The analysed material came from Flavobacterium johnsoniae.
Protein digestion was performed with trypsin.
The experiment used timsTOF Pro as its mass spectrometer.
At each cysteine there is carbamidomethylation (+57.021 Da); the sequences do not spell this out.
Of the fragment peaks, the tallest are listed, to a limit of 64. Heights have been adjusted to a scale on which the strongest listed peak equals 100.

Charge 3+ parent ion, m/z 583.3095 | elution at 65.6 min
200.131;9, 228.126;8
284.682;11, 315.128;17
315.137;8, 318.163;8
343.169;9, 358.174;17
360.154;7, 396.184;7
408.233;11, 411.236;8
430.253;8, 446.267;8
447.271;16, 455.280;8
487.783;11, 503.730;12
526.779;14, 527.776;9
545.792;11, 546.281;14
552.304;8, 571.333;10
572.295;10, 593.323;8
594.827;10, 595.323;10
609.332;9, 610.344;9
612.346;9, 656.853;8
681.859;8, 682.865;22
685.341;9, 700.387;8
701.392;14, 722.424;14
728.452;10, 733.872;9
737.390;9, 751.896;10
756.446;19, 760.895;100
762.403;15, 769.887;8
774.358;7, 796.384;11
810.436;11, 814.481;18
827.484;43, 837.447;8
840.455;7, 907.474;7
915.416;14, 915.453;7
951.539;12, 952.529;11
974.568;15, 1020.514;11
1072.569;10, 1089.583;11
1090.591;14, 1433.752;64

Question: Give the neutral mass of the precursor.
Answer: 1746.907 Da, calculated as (m/z − 1.00728) × 3.

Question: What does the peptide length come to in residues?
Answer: A total of 16 residues.

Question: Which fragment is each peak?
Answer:
756.446,y6
827.484,y7
974.568,y8
487.783,y8++
1089.583,y9
594.827,y10++
681.859,y12++
1433.752,y13
760.895,y14++
774.358,b8
1072.569,y9-NH3
751.896,y14-H2O++
1090.591,y9 iso1

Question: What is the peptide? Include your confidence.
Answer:
  NLSASSVDFAVRPWAK (confidence 0.99)

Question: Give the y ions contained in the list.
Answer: y6, y7, y8, y9, y10, y12, y13 and y14.

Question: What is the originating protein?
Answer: Small conductance mechanosensitive channel (SAMN05444388_101239, A0A1M5G3S5), residues 222 to 237 (not unique: other genes encoding it, 1).